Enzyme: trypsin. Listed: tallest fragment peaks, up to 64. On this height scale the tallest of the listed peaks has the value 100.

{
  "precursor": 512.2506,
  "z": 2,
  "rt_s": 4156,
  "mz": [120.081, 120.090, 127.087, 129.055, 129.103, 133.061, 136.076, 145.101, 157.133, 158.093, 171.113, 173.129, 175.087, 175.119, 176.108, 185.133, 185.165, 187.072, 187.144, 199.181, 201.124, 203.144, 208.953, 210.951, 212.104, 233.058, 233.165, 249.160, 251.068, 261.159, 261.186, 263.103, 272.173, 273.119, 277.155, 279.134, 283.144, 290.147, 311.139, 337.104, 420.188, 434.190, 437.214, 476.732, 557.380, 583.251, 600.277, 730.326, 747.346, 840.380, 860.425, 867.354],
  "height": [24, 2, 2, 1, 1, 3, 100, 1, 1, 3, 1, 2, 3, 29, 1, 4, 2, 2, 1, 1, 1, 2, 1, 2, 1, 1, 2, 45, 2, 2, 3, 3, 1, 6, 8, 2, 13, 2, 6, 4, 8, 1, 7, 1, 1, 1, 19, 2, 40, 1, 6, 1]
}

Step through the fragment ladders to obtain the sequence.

The uncharged mass of the precursor at m/z 512.2506 (2+) is 1022.487 Da.

y ladder, read from the C-terminal end, beginning with water plus a proton (19.018):
y1 175.119: +156.101 = R
y2 290.147: +115.028 = D
y3 437.214: +147.067 = F
y4 600.277: +163.063 = Y
y5 747.346: +147.069 = F
y6 860.425: +113.079 = L/I
From the final y ion to the full peptide (MH+): 163.07 = Y

The spectrum matches YLFYFDR, whose calculated mass is 1022.486 Da. The masses do not tell L from I, so that choice is not read from the ladders.

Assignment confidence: 99%
Peak assignments: 175.12 y1 | 290.15 y2 | 437.21 y3 | 600.28 y4 | 747.35 y5 | 860.43 y6 | 277.16 b2 | 158.09 y1-17 | 273.12 y2-17 | 420.19 y3-17 | 583.25 y4-17 | 730.33 y5-17 | 249.16 a2 | 233.17 LF-28 internal | 261.16 LF internal | 263.10 FD internal | 283.14 FY-28 internal | 311.14 FY internal | 120.08 Imm-F | 136.08 Imm-Y